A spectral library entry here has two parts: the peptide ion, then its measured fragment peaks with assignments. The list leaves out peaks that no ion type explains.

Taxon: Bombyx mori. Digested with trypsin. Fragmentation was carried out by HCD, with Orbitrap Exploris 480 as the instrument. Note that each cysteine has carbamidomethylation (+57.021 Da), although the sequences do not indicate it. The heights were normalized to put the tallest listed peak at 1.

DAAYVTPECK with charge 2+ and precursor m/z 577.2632
129.1024/0.23 "y1-H2O"
130.0867/0.12 "y1-NH3"
136.0760/0.56 "immonium Y"
147.1131/0.17 "y1"
159.0768/0.58 "a2"
171.1130/0.03 "internal TP-CO"
173.1287/0.05 "internal VT-CO"
183.1135/0.04 "internal VT-H2O"
187.0717/1.00 "b2"
199.1085/0.04 "internal TP"
201.1240/0.06 "internal VT"
207.1133/0.17 "internal AY-CO"
227.1031/0.06 "internal PE"
235.1083/0.14 "internal AY"
235.1445/0.11 "internal YV-CO"
258.1090/0.63 "b3"
263.1398/0.05 "internal YV"
307.1442/0.43 "y2"
387.1334/0.11 "internal PEC"
393.1792/0.04 "a4"
418.1751/0.08 "y3-H2O"
421.1721/0.08 "b4"
488.1788/0.04 "internal TPEC"
515.2301/0.05 "y4-H2O"
533.2395/0.92 "y4"
616.2786/0.09 "y5-H2O"
634.2879/0.50 "y5"
715.3422/0.06 "y6-H2O"
733.3569/0.31 "y6"
896.4210/0.21 "y7"
967.4539/0.08 "y8"
ID confidence: 0.99

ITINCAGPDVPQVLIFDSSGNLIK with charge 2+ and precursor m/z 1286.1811
187.1446/0.07 "a2"
197.1291/0.05 "b2-H2O"
215.1398/0.13 "b2"
226.1194/0.07 "internal PQ"
228.1351/0.06 "internal IN"
260.1979/0.04 "y2"
270.1096/0.05 "internal GPD"
275.0816/0.15 "internal NC"
310.2136/0.09 "b3-H2O"
325.1882/0.09 "internal VPQ"
329.1833/0.06 "internal TIN"
346.1189/0.10 "internal NCA"
388.1658/0.05 "internal INC"
403.1395/0.06 "internal NCAG"
438.2729/0.09 "internal PQVL"
442.2678/0.07 "b4"
489.2133/0.04 "internal TINC"
544.3469/0.05 "y5"
551.3583/0.07 "internal PQVLI"
602.3002/0.07 "b5"
631.3809/0.06 "y6"
655.3246/0.05 "b6-H2O"
673.3359/0.04 "b6"
712.3484/0.04 "b7-H2O"
713.3344/0.05 "b7-NH3"
718.4124/0.20 "y7"
730.3584/0.04 "b7"
833.4393/0.15 "y8"
942.4383/0.08 "b9"
980.5083/0.33 "y9"
1013.5155/0.04 "a10"
1023.4954/0.05 "b10-H2O"
1024.4890/0.05 "b10-NH3"
1041.5092/0.08 "b10"
1093.5934/0.20 "y10"
1206.6779/0.21 "y11"
1305.7449/0.09 "y12"
1513.8372/0.07 "y14-NH3"
1530.8569/1.00 "y14"
1629.9304/0.10 "y15"
1841.9996/0.21 "y17"
1899.0200/0.26 "y18"
1970.0560/0.09 "y19"
ID confidence: 0.99

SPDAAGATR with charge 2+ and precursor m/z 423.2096
112.0874/0.08 "immonium R-NH3"
157.0971/0.56 "a2"
159.0771/0.12 "internal DA-CO"
175.1193/0.55 "y1"
185.0925/0.29 "b2"
187.0722/0.08 "internal DA"
213.0874/0.36 "internal PD"
259.1402/0.08 "y2-NH3"
282.1086/0.10 "b3-H2O"
284.1251/0.15 "internal PDA"
300.1201/0.34 "b3"
371.1559/0.08 "b4"
379.6925/0.35 "y8(2+)"
404.2261/0.52 "y4"
475.2632/0.60 "y5"
546.2999/0.75 "y6"
643.3217/0.06 "y7-H2O"
661.3297/1.00 "y7"
758.3742/0.06 "y8"
ID confidence: 0.99